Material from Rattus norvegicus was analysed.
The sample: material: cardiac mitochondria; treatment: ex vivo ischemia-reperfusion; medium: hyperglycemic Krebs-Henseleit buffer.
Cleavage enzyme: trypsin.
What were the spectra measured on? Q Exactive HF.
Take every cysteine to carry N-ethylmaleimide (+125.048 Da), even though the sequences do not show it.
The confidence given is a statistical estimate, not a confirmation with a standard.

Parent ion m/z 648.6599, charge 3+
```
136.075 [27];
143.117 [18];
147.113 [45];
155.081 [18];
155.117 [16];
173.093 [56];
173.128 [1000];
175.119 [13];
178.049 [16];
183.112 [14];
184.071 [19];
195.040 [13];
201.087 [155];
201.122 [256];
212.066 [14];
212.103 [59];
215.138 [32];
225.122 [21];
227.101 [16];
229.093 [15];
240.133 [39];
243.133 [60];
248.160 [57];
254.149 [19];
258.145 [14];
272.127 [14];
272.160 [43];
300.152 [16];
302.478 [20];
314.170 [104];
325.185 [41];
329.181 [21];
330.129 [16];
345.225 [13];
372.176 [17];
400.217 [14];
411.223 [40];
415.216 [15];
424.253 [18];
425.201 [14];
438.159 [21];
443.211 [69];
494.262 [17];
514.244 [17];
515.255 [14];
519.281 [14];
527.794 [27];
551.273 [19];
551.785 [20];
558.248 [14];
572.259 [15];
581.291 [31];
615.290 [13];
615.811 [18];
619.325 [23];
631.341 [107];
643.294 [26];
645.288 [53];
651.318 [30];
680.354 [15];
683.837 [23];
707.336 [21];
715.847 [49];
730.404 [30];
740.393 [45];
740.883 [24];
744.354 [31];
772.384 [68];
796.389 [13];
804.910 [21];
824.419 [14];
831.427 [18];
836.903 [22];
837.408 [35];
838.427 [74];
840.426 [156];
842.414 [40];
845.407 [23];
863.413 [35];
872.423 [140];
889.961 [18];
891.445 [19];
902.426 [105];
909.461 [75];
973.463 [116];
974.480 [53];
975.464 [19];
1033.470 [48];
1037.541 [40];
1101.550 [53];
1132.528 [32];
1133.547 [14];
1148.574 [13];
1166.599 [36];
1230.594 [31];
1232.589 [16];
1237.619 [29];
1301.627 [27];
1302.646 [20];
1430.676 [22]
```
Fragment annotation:
173.128	a2
201.122	b2
840.426	y16-CH4SO++
201.087	int AE
872.423	y16++
973.463	y9
902.426	y8
314.170	int AEL
909.461	y9-CH4SO
838.427	y8-CH4SO
443.211	int AELE
772.384	y14++
243.133	int EL
248.160	y2
173.093	int AE-CO
1101.550	y10
645.288	y5
715.847	y13++
147.113	y1
272.160	b3
411.223	y3
240.133	int EK-H2O
1166.599	y11-CH4SO
837.408	y15++ M+1
863.413	y16-H2O++
215.138	int EL-CO
1230.594	y11
581.291	y5-CH4SO
744.354	y6
651.318	y12++
136.075	imm. Y
1301.627	y12
619.325	y12-CH4SO++
845.407	y7
836.903	y15++
1430.676	y13
225.122	int EL-H2O
804.910	y15-CH4SO++
329.181	int AEK
707.336	y13-NH3++
254.149	b3-H2O
615.811	y11++
372.176	int ELE
494.262	y4-CH4SO
300.152	int VAE
330.129	int EAE
680.354	y6-CH4SO
183.112	b2-H2O
258.145	int EK
400.217	int AEKA
Leading candidate: TVAELEAEKAGTVSM[Oxidation]YTK, near certain, 99%
Formula: C83H138N20O31S | Theoretical neutral mass: 1942.9558 Da | Precursor mass error: +1.1 ppm | Cleavages seen: 15 of 17 | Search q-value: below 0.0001 | Protein match: proton-translocating NAD(P)(+) transhydrogenase (Nnt, A0A8I6A0P0) | Location: 509-526 | Measured neutral mass: 1942.958 Da | Residues whose order the peaks leave open: T1-V2, S14-M15